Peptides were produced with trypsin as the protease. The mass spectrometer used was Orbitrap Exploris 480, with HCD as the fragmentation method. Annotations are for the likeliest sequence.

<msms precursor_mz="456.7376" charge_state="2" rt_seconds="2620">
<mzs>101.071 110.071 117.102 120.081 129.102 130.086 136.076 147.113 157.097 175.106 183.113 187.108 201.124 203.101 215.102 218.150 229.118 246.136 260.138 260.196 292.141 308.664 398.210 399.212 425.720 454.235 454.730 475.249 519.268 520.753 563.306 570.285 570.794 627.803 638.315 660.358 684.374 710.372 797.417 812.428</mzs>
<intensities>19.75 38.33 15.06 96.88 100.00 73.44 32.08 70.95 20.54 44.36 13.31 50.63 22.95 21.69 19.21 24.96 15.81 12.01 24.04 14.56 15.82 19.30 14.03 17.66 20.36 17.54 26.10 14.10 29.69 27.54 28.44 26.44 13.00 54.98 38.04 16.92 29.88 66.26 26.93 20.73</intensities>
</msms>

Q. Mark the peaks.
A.
  147.113 y1 +K
  260.196 y2 +I
  563.306 y5 +SSE
  710.372 y6 +F
  203.101 b2 +TT
  129.102 y1-H2O
  130.086 y1-NH3
  175.106 a2
  120.081 imm. F

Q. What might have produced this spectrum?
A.
- TTFSSEIK, 0.99

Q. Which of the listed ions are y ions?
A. y1, y2, y5 and y6.